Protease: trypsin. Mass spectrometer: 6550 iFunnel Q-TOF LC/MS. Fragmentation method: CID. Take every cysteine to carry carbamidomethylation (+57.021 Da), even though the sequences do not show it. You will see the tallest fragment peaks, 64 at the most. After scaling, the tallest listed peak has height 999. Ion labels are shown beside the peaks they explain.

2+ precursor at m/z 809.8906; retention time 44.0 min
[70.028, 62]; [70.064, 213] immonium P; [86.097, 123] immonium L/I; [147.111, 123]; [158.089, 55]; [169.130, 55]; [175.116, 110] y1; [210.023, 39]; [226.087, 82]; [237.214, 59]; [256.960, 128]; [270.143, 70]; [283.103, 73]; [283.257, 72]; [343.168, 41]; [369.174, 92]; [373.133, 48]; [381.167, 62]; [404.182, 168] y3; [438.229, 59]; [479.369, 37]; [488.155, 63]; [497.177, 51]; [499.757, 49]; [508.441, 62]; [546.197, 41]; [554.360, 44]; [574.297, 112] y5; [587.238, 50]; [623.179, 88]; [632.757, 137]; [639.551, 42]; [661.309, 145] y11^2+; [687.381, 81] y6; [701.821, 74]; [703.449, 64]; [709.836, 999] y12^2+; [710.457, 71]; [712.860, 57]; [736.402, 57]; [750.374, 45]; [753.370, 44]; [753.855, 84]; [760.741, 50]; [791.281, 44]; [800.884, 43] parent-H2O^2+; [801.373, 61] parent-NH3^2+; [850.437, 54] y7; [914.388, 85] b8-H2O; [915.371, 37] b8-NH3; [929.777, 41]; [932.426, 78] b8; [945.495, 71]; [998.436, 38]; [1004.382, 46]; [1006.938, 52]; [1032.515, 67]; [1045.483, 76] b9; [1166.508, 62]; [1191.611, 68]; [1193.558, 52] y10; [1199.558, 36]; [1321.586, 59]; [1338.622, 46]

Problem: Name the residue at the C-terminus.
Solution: Arginine, written R.

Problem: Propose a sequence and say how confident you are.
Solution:
* ISPQDNNYLGINDR (good)

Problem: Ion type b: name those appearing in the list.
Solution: b8 and b9.

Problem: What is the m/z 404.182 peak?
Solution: At m/z 404.182: y3, corresponding to the last 3 residues (NDR), charge 1+.

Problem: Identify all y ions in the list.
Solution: y1, y3, y5, y6, y7, y10, y11 and y12.

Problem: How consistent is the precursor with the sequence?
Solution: That is an error of -5.0 ppm, since the calculated m/z is 809.8946.